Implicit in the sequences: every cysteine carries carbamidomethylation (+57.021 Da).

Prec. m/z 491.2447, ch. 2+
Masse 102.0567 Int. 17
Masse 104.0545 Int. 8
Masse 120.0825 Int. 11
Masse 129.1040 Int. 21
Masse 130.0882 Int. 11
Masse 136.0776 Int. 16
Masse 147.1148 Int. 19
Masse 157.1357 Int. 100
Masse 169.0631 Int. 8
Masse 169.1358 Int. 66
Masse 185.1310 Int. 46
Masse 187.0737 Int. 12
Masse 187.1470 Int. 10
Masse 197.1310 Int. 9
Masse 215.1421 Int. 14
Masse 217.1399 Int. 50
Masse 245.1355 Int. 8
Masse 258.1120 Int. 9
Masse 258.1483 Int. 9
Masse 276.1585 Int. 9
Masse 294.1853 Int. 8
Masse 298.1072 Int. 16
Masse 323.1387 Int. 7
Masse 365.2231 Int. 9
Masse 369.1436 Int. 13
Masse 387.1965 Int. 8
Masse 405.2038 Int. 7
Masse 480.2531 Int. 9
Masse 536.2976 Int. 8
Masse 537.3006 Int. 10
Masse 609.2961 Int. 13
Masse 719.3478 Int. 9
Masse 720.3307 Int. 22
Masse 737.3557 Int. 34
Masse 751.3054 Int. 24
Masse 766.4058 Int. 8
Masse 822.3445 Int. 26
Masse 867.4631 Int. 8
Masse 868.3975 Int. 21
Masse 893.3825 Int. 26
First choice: LMQEDAFK [0.99]
Calculated mass: 980.4637 Da
Mass error: +11.3 ppm
Bonds covered: 7 of 7
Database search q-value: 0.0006
Neutral mass: 980.475 Da
Identified fragments: 102.0567 (Imm-E), 104.0545 (Imm-M), 120.0825 (Imm-F), 129.1040 (y1-H2O), 130.0882 (y1-NH3), 147.1148 (y1), 217.1399 (a2), 245.1355 (b2), 294.1853 (y2), 365.2231 (y3), 480.2531 (y4), 609.2961 (y5), 719.3478 (y6-H2O), 720.3307 (y6-NH3), 737.3557 (y6), 868.3975 (y7)

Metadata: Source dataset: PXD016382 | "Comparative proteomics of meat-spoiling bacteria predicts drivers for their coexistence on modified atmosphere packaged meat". Sample conditions: material: bacterial cells; medium: meat simulation medium; time: exponential growth phase. Digestion protease: trypsin. Tandem mass spectra were obtained on Q Exactive HF-X by means of HCD fragmentation.